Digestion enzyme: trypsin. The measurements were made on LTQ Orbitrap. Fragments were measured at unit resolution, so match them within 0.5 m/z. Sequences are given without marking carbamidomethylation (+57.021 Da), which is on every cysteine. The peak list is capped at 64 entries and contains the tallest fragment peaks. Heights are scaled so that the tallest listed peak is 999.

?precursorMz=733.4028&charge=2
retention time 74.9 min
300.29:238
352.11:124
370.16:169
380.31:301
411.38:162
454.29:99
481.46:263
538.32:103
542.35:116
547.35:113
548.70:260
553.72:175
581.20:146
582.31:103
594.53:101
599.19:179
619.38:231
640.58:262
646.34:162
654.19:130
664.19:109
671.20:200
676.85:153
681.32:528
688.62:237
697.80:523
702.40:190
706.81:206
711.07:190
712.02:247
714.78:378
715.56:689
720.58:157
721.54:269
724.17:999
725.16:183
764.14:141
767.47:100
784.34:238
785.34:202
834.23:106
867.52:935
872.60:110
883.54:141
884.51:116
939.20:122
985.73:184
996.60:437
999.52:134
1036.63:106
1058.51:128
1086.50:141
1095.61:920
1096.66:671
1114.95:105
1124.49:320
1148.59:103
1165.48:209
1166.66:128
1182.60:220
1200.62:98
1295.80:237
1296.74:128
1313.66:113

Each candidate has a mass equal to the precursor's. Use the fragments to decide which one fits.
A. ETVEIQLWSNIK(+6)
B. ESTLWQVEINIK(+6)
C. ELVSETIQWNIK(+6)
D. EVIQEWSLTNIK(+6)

The answer is D, EVIQEWSLTNIK(+6). b and y ion matches: 5 for A, 6 for B, 6 for C and 15 for D.

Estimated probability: 0.99
Fragment matches: 380.31 -> y3, 481.46 -> y4, 581.20 -> b5-H2O, 594.53 -> y5, 599.19 -> b5, 619.38 -> y10++, 681.32 -> y6, 724.17 -> parent-H2O++, 767.47 -> b6-H2O, 867.52 -> y7, 872.60 -> b7, 996.60 -> y8, 1086.50 -> b9, 1124.49 -> y9, 1182.60 -> b10-H2O, 1200.62 -> b10, 1295.80 -> b11-H2O, 1296.74 -> b11-H2O isotope, 1313.66 -> b11